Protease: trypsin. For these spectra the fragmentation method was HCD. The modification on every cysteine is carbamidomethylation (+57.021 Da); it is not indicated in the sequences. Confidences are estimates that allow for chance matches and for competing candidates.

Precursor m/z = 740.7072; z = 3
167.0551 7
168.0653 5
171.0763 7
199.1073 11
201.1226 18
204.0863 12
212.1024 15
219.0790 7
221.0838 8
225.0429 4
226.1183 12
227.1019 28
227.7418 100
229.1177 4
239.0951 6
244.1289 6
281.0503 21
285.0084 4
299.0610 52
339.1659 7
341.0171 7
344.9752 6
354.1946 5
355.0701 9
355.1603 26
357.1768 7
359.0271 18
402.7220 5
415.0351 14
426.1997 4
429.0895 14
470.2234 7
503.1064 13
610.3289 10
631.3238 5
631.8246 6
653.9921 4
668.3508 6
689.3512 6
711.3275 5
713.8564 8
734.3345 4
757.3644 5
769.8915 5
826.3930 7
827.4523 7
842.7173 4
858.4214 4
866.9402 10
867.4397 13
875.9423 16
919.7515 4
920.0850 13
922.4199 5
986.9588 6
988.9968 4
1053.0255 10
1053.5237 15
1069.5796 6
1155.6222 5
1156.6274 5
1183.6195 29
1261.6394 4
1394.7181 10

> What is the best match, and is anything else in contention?
DIQPRPPPPANPNPTSAPEQP 0.99

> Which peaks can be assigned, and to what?
244.1289 -> y2, 470.2234 -> y4, 826.3930 -> y8, 229.1177 -> b2, 357.1768 -> b3, 610.3289 -> b5, 354.1946 -> b6²⁺, 402.7220 -> b7²⁺, 1069.5796 -> b10, 1183.6195 -> b11, 1394.7181 -> b13, 875.9423 -> b17²⁺, 988.9968 -> b19²⁺, 1053.0255 -> b20²⁺, 226.1183 -> y2-H2O, 227.1019 -> y2-NH3, 355.1603 -> y3-H2O, 711.3275 -> y7-H2O, 922.4199 -> y9-H2O, 339.1659 -> b3-H2O, 689.3512 -> b13-NH3²⁺, 866.9402 -> b17-H2O²⁺, 867.4397 -> b17-NH3²⁺, 201.1226 -> a2, 1155.6222 -> a11, 426.1997 -> int. APEQ, 1053.5237 -> b20²⁺+i, 1156.6274 -> a11+i

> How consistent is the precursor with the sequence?
Taking 740.7063 as the calculated m/z, the error equals +1.2 ppm.

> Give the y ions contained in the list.
y2, y4 and y8.

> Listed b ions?
b2, b3, b5, b6, b7, b10, b11, b13, b17, b19 and b20.